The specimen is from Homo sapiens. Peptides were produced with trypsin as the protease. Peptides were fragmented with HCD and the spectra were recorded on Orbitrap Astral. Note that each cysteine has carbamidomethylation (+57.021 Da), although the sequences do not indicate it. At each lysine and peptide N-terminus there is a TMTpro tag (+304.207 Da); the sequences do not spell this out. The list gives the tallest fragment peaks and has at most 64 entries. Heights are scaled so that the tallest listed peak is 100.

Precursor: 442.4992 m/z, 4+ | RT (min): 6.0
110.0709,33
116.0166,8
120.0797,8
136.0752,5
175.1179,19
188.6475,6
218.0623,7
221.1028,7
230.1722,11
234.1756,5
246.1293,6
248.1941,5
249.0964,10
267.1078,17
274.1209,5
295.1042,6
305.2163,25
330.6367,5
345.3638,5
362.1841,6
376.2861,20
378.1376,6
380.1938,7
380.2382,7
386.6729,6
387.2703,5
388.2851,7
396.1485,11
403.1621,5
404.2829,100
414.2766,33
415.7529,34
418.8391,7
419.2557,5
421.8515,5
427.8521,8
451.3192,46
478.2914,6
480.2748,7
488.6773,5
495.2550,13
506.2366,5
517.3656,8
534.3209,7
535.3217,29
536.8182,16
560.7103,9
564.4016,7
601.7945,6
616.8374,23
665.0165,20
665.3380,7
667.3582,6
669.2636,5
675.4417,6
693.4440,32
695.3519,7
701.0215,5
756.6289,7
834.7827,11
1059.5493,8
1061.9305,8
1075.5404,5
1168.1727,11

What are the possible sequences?
VMCIEHEIK (99%)

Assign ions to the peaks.
404.28,b1+
451.32,y1+
415.75,y4++
110.07,H immonium
693.44,y3+
535.32,b2+
616.84,y7++
376.29,a1+
267.11,EH internal
536.82,y6++
396.15,EHE internal
249.10,EH-H2O internal
564.40,y2+
695.35,b3+
480.27,y5++
380.19,IEH internal
667.36,a3+
362.18,IEH-H2O internal
378.14,EHE-H2O internal
403.16,CIE internal
274.12,CI internal

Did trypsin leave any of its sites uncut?
None present.

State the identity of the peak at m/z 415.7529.
Ion y4++ is the peak at m/z 415.7529: the last 4 residues (HEIK), charge 2+.

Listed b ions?
b1, b2 and b3.

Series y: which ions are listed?
y1, y2, y3, y4, y5, y6 and y7.